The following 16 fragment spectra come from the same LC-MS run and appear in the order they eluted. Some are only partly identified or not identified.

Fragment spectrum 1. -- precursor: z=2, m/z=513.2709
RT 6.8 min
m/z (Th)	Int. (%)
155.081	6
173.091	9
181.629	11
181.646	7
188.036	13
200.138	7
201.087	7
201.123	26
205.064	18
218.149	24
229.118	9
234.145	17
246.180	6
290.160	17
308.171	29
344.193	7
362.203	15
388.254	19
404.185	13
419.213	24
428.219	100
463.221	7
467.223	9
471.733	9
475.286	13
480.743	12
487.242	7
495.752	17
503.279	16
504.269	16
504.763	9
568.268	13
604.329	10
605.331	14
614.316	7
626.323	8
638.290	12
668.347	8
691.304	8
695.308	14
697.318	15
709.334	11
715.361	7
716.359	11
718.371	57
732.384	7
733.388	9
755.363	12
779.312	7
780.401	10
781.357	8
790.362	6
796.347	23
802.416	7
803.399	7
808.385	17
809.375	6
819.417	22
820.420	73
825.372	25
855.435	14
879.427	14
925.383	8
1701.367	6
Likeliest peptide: GLHSQN(deam)GIAK, firm
Modifications: deamidation on N6; Chemical formula: C43H72N14O15; From protein: Endonuclease NBR9 (NBR9, Q08954); Location: 133-142
Peak identities: y2 at 218.149 | y4 at 388.254 | y5 at 503.279 | y7 at 718.371 | y8 at 855.435 | y8^2 at 428.219 | b3 at 308.171 | b6 at 638.290 | b7 at 695.308 | b8 at 808.385 | b9 at 879.427 | y2-18 at 200.138 | y2-17 at 201.123 | y6-17 at 614.316 | y8-18^2 at 419.213 | b3-18 at 290.160 | a8 at 780.401 | prec-18^2 at 504.269 | prec-17^2 at 504.763

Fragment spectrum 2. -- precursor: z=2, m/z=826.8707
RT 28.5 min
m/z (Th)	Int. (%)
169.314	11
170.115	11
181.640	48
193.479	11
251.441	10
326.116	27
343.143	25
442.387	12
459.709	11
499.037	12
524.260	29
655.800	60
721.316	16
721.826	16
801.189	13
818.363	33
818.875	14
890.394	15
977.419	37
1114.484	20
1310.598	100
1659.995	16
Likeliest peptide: NPMPVHSHNDYWR, firm
Modifications: none; Chemical formula: C73H101N23O20S; From protein: Altered inheritance of mitochondria protein 6 (AIM6, Q07716); Location: 113-125
Peak identities: y3 at 524.260 | y6 at 890.394 | y7 at 977.419 | y8 at 1114.484 | y10 at 1310.598 | y10^2 at 655.800 | y11^2 at 721.316 | b3 at 343.143 | b3-17 at 326.116 | prec-17^2 at 818.363

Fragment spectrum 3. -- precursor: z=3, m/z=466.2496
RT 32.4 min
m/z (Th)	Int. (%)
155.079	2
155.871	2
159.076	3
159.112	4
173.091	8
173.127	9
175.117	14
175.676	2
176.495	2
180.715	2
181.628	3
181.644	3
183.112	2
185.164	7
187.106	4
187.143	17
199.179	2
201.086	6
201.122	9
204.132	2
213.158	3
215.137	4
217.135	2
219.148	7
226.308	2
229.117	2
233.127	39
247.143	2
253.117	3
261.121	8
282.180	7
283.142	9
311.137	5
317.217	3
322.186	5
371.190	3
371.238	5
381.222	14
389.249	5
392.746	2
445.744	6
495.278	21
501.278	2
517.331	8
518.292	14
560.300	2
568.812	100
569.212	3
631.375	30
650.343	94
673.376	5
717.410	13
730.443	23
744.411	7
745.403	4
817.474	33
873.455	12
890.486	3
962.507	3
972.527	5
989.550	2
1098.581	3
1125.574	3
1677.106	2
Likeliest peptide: PYFVEAYRPVR, firm
Modifications: none; Chemical formula: C67H97N17O16; From protein: Cell division control protein 48 (CDC48, P25694); Location: 147-157
Peak identities: y1 at 175.117 | y3 at 371.238 | y6^2 at 381.222 | y7 at 890.486 | y7^2 at 445.744 | y8 at 989.550 | y8^2 at 495.278 | y9^2 at 568.812 | y10^2 at 650.343 | b2 at 261.121 | y5-17 at 673.376 | y6-17 at 744.411 | y7-17 at 873.455 | y8-17 at 972.527 | y9-17^2 at 560.300 | a2 at 233.127 | EA-28 internal at 173.091 | EA internal at 201.086 | VE-28 internal at 201.122 | FV-28 internal at 219.148 | VE internal at 229.117 | FV internal at 247.143 | YF-28 internal at 283.142 | YF internal at 311.137

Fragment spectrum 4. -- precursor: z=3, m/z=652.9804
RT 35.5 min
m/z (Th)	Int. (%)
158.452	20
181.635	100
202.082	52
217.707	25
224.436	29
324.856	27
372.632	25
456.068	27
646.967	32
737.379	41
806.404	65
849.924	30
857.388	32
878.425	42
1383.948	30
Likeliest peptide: SNGSGTMSDVVK(cam)GVEYAAK, speculative
Peak identities: y7 at 737.379 | y15^2 at 806.404 | y16^2 at 849.924 | y17^2 at 878.425 | b2 at 202.082 | prec-18^3 at 646.967

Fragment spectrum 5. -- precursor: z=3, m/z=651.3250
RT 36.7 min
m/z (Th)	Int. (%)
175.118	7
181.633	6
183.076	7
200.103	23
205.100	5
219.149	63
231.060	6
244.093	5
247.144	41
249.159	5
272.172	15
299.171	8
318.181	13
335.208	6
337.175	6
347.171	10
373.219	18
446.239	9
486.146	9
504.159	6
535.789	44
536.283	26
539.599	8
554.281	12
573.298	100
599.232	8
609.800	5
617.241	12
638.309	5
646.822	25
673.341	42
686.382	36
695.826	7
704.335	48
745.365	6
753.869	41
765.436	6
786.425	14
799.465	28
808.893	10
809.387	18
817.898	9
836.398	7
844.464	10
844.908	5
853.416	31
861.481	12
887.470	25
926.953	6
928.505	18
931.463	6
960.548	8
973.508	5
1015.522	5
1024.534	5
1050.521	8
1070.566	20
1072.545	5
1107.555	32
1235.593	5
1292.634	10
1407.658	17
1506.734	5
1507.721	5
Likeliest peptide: VFAQVDGQGYTIHYTPR, tentative / VFAQVDGQGYTLHYTPR, tentative
The sequence fits with Ile and with Leu.
Peak identities under the best match: y1 at 175.118 | y2 at 272.172 | y3 at 373.219 | y4 at 536.283 | y5 at 673.341 | y5^2 at 337.175 | y6 at 786.425 | y7 at 887.470 | y9 at 1107.555 | y9^2 at 554.281 | y11 at 1292.634 | y11^2 at 646.822 | y12 at 1407.658 | y12^2 at 704.335 | y13 at 1506.734 | y13^2 at 753.869 | y14^2 at 817.898 | y15^2 at 853.416 | y16^2 at 926.953 | b2 at 247.144 | b3 at 318.181 | b4 at 446.239 | y10-17^2 at 609.800 | y11-17^2 at 638.309 | y12-17^2 at 695.826 | y14-18^2 at 808.893 | y14-17^2 at 809.387 | y15-17^2 at 844.908 | a2 at 219.149 | AQ internal at 200.103 | AQV internal at 299.171 | FAQ internal at 347.171

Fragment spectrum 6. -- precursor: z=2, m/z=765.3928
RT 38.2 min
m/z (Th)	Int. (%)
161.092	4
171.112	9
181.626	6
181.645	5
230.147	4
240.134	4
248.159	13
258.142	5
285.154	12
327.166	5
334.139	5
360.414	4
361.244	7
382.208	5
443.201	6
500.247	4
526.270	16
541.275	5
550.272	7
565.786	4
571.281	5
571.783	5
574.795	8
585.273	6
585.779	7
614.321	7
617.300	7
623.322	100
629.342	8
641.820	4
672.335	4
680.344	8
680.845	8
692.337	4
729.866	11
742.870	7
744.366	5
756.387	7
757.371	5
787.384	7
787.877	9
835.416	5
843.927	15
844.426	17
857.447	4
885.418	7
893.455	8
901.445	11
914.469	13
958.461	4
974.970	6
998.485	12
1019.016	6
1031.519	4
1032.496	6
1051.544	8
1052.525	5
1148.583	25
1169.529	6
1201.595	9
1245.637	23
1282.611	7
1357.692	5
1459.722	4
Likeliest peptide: GLNPPHGLDMHITK, firm
Modifications: none; Chemical formula: C67H108N20O19S; From protein: 30 kDa heat shock protein (HSP30, P25619); Location: 16-29
Peak identities: y2 at 248.159 | y3 at 361.244 | y5 at 629.342 | y6 at 744.366 | y7 at 857.447 | y8 at 914.469 | y9 at 1051.544 | y9^2 at 526.270 | y10 at 1148.583 | y10^2 at 574.795 | y11 at 1245.637 | y11^2 at 623.322 | y12^2 at 680.344 | b2 at 171.112 | b3 at 285.154 | b4 at 382.208 | b9 at 901.445 | b10 at 1032.496 | b11 at 1169.529 | b11^2 at 585.273 | b12 at 1282.611 | b12^2 at 641.820 | b13^2 at 692.337 | y2-18 at 230.147 | y10-18^2 at 565.786 | y11-18^2 at 614.321 | prec-18^2 at 756.387 | PPHGLD internal at 617.300 | b11^2 13C at 585.779 | y12^2 13C at 680.845

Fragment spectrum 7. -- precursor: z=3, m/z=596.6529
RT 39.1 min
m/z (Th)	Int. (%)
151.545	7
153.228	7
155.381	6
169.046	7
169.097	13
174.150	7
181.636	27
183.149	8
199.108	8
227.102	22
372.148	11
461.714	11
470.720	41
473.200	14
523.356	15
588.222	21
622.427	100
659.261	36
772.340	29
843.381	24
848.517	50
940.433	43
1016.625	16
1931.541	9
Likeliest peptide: KPILAVPEPALADTHSE, firm
Modifications: none; Chemical formula: C80H130N20O26; From protein: Nucleoside transporter FUN26 (FUN26, P31381); Location: 12-28
Peak identities: y3 at 372.148 | y4 at 473.200 | y5 at 588.222 | y6 at 659.261 | y7 at 772.340 | y8 at 843.381 | y9 at 940.433 | y9^2 at 470.720 | b5 at 523.356 | b6 at 622.427 | b8 at 848.517 | b10 at 1016.625 | y9-18^2 at 461.714 | PA internal at 169.097 | PE-28 internal at 199.108 | PE internal at 227.102

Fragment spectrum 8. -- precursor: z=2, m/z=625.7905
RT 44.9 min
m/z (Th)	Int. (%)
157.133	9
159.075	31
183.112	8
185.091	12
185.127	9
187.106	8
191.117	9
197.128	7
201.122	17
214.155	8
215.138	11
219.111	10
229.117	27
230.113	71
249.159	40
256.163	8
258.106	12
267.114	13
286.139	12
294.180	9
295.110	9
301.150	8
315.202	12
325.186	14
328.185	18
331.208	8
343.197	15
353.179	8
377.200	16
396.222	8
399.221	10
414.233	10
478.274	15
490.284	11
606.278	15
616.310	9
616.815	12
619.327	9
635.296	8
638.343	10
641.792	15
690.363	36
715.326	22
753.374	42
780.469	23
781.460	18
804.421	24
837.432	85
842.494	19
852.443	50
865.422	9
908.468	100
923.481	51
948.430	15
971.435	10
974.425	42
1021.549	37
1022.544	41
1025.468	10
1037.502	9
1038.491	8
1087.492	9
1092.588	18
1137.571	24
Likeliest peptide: YIDYC(cam)LFEK, speculative
Peak identities: y7 at 974.425 | y8 at 1087.492 | a2 at 249.159

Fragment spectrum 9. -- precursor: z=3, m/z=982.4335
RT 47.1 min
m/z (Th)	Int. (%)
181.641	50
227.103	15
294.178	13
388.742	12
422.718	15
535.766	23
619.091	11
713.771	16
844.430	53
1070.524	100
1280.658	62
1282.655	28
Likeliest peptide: C(cam)DTDKPFDSYQC(cam)FPLPEPSQTHFK via the M+1 peak, tentative
Peak identities: y2 at 294.178 | y7 at 844.430 | y7^2 at 422.718 | y9 at 1070.524 | y9^2 at 535.766 | y11 at 1280.658 | PE internal at 227.103

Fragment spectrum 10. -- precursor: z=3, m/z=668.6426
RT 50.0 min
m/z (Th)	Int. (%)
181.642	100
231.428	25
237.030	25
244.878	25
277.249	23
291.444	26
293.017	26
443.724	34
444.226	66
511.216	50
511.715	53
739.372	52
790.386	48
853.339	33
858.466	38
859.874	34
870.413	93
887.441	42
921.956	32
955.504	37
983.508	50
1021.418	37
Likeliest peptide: ADLRPADMIPAEEYHFE, good
Modifications: none; Chemical formula: C89H130N22O29S; From protein: Down-regulator of invasive growth 1 (DIG1, Q03063); Location: 308-324
Peak identities: y6 at 853.339 | y8 at 1021.418 | y8^2 at 511.216 | b7 at 739.372 | b8 at 870.413 | b9 at 983.508 | a9 at 955.504 | y8^2 13C at 511.715

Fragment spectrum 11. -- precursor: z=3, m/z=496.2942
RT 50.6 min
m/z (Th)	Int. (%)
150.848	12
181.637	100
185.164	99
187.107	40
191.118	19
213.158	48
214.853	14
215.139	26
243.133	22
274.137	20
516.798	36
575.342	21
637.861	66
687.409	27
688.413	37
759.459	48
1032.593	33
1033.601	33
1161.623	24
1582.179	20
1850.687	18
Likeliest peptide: IVLESK(cm)AIESLVK, fair
Peak identities: y5 at 575.342 | y6 at 688.413 | y7 at 759.459 | y9 at 1032.593 | y9^2 at 516.798 | y10 at 1161.623 | y11^2 at 637.861 | y12^2 at 687.409 | b2 at 213.158 | y4-17^2 at 215.139 | a2 at 185.164 | LE internal at 243.133 | SK(cm) internal at 274.137 | y9 13C at 1033.601

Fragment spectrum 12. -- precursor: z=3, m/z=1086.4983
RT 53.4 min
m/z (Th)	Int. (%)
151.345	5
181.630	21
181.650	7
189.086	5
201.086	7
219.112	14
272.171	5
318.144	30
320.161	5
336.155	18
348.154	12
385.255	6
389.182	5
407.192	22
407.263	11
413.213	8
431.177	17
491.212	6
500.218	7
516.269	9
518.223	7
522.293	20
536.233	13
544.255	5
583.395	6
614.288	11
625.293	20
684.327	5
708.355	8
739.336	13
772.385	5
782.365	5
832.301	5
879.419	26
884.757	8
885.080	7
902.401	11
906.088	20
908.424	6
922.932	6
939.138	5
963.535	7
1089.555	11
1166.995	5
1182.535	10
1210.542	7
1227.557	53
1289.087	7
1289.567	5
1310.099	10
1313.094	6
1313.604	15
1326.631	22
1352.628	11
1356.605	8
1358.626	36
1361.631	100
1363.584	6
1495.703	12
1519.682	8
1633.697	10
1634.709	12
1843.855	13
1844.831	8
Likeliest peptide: STFAEPPLVDGEGNPINYEPEVYNPDHEK, firm
Modifications: none; Chemical formula: C145H209N35O51; From protein: Carboxylic acid transporter protein homolog (JEN1, P36035); Location: 27-55
Peak identities: y3 at 413.213 | y5 at 625.293 | y6 at 739.336 | y7 at 902.401 | y10 at 1227.557 | y10^2 at 614.288 | y11 at 1356.605 | y13 at 1633.697 | y15 at 1843.855 | y24^2 at 1361.631 | b2 at 189.086 | b3 at 336.155 | b4 at 407.192 | b5 at 536.233 | y10-17 at 1210.542 | y24-18^2 at 1352.628 | b3-18 at 318.144 | b4-18 at 389.182 | b5-18 at 518.223 | AE internal at 201.086 | FA internal at 219.112 | TFA internal at 320.161 | FAE internal at 348.154 | PPLV internal at 407.263 | PPLVD internal at 522.293 | y13 13C at 1634.709

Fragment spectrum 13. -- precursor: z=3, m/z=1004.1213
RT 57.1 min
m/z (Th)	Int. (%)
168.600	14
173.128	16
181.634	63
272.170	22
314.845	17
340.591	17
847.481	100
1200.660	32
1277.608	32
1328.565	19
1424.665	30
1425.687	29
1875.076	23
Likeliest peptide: SLSTEAGHINNGM(ox)EEFGEEDPFFALPR, tentative
Peak identities: y2 at 272.170 | y7 at 847.481 | y11 at 1277.608 | y12 at 1424.665 | b13 at 1328.565 | a2 at 173.128

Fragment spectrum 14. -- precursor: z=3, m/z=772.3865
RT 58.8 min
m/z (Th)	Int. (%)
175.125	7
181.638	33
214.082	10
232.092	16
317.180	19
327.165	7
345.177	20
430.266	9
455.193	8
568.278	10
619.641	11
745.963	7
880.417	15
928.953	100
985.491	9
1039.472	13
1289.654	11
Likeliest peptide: SSGLLPPEMIHLNENVSMAFK via the M+1 peak, good
Modifications: none; Chemical formula: C102H164N26O31S2; From protein: Protein PDC2 (PDC2, P32896); Location: 408-428
Peak identities: y9 at 1039.472 | y15^2 at 880.417 | y16^2 at 928.953 | y17^2 at 985.491 | b3 at 232.092 | b4 at 345.177 | y10-17^2 at 568.278 | b3-18 at 214.082 | b4-18 at 327.165 | a4 at 317.180 | PPEM internal at 455.193

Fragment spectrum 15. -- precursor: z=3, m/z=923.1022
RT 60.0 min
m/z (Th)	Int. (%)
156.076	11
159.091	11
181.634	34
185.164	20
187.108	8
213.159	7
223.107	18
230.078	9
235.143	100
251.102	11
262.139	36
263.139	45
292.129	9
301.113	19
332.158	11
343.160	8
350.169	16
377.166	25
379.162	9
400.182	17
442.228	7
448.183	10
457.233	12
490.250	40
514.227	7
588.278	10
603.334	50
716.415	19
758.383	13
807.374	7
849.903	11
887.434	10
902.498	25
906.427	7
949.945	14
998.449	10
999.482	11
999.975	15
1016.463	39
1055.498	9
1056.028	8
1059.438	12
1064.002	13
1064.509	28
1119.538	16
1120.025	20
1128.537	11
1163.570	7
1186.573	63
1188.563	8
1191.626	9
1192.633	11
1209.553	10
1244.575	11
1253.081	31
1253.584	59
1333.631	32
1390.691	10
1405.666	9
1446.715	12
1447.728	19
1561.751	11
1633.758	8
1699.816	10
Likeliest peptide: VYSYQEVAEHN(deam)GPENFWIIIDDK, tentative / VYSYQEVAEHNGPEN(deam)FWIIIDDK, tentative
Same sequence; the site is what is uncertain.
From protein: Cytochrome b5 (CYB5, P40312); Location: 4-26
Peak identities under the best match: y2 at 262.139 | y3 at 377.166 | y4 at 490.250 | y5 at 603.334 | y6 at 716.415 | y7 at 902.498 | y12 at 1446.715 | y13 at 1561.751 | y14^2 at 849.903 | y16^2 at 949.945 | y17^2 at 999.482 | y18^2 at 1064.002 | y20^2 at 1209.553 | y21^2 at 1253.081 | b2 at 263.139 | b3 at 350.169 | b21^2 at 1253.584 | y18-17^2 at 1055.498 | b3-18 at 332.158 | b21-18^2 at 1244.575 | a2 at 235.143 | YS-28 internal at 223.107 | YS internal at 251.102 | YQ internal at 292.129 | SYQ internal at 379.162 | Imm-W at 159.091 | y17^2 13C at 999.975 | y18^2 13C at 1064.509 | y12 13C at 1447.728

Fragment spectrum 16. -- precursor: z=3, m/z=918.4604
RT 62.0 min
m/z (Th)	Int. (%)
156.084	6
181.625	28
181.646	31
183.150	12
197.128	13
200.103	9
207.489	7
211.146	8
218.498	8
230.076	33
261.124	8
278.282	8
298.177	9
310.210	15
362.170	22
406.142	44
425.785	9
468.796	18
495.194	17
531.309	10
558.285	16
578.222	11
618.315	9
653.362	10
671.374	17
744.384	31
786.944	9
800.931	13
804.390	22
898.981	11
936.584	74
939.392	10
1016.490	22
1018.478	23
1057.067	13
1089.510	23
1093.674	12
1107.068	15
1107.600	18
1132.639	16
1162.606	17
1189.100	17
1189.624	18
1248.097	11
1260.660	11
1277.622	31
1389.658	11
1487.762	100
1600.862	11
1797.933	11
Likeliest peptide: EFM(ox)ATPYTPVIPIN(deam)DNFIITHFR, good
Modifications: oxidation on M3 and deamidation on N14; Chemical formula: C129H189N29O36S; From protein: ER membrane protein complex subunit 1 (EMC1, P25574); Location: 655-677
Peak identities: y9 at 1162.606 | y10 at 1277.622 | y12 at 1487.762 | y12^2 at 744.384 | y13 at 1600.862 | y13^2 at 800.931 | y15^2 at 898.981 | b4 at 495.194 | b3-18 at 406.142 | b5-18 at 578.222 | b8-18 at 939.392 | TPV internal at 298.177 | PVI internal at 310.210 | TPY internal at 362.170 | PYTPVI internal at 671.374

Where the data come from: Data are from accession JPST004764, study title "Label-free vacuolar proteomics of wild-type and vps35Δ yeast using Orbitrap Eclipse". The sample under study is from Saccharomyces cerevisiae. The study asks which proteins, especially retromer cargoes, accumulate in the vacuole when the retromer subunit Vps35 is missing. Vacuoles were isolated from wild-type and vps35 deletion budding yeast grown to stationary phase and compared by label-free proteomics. Experimental condition: strain: BY4741; material: isolated vacuoles; genotype: vps35 deletion; time: stationary phase. Proteins were cut into peptides with trypsin. Note that the data were acquired on Orbitrap Eclipse with HCD fragmentation.